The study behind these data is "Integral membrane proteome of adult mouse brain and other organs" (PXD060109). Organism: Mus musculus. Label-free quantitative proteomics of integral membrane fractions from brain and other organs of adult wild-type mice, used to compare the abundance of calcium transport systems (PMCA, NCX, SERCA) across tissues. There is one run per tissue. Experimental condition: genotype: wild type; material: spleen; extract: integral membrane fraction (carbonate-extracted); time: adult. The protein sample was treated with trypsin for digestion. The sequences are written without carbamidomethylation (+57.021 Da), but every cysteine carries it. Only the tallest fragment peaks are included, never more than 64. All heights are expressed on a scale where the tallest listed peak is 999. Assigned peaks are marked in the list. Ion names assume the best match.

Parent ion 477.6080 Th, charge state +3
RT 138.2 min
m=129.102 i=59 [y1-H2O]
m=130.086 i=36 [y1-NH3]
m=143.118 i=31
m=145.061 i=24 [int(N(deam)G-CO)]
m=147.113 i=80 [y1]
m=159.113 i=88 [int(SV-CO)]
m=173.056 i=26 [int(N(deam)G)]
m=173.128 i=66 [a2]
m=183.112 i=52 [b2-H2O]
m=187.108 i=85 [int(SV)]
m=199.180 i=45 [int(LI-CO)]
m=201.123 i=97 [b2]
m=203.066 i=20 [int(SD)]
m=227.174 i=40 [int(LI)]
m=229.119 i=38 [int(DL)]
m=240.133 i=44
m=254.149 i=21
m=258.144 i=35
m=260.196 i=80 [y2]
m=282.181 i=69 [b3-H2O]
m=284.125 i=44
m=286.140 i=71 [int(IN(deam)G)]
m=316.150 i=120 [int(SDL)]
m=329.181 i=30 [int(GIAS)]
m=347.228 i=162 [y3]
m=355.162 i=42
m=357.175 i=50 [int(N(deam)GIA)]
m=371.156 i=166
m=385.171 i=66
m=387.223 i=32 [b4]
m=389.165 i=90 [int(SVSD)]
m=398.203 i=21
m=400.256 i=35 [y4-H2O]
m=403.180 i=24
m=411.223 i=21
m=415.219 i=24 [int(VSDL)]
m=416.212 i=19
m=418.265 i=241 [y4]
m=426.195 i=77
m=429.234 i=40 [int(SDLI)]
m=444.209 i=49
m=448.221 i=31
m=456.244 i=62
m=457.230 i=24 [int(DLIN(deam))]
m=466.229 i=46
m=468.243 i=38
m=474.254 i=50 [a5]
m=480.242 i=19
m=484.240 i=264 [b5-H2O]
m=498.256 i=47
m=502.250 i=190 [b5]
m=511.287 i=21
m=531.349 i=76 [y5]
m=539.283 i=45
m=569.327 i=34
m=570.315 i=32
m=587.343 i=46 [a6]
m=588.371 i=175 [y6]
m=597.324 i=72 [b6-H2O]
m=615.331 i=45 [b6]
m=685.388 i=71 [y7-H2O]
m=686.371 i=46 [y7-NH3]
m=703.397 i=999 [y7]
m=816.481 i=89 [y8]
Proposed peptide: ISVSDLIN(deam)GIASLK - 99%
PTMs: deamidation on N8
Precursor mass error: -0.4 ppm
Explained intensity: 79%
Source protein: Leukocyte surface antigen CD47 (Cd47, Q61735)
Neutral mass: 1429.802 Da
Residues the ladder does not order: I1-S2, V3-S4